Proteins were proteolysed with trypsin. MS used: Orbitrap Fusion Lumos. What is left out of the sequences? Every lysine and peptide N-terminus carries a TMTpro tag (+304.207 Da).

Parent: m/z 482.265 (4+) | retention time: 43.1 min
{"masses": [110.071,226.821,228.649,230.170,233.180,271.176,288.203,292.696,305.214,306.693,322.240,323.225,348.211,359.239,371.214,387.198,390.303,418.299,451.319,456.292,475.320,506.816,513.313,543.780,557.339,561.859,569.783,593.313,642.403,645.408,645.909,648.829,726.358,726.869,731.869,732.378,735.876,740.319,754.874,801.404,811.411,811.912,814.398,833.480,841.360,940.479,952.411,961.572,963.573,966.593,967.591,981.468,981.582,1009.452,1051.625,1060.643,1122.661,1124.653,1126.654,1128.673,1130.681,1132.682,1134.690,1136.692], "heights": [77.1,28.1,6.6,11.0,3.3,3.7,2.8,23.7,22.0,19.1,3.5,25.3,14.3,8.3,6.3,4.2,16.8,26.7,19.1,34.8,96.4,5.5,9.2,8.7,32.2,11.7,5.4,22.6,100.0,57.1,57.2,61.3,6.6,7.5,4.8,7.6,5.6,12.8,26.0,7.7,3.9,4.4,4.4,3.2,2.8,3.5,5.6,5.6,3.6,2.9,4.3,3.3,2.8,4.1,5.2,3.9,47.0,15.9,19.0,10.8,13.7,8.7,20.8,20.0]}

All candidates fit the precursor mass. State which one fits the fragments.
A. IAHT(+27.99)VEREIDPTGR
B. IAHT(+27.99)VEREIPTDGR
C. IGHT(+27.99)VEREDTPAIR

The answer is IGHT(+27.99)VEREDTPAIR, option C. How many b and y ions does each candidate match? 2 for A, 2 for B and 15 for C.

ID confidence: highly likely, 90%
Labelled peaks:
110.071  imm H
228.649  y4²⁺
271.176  y2-NH3
288.203  y2
305.214  tag ion
306.693  b3²⁺
359.239  y3
371.214  b4²⁺
390.303  a1
418.299  b1
456.292  y4
475.320  b2
543.780  y9²⁺
557.339  y5
593.313  y10²⁺
648.829  y11-H2O²⁺
726.358  y12²⁺
726.869  b10-H2O²⁺
735.876  b10²⁺
754.874  y13²⁺
801.404  y7
811.411  b12-NH3²⁺
811.912  b12-NH3²⁺+i
940.479  y8-NH3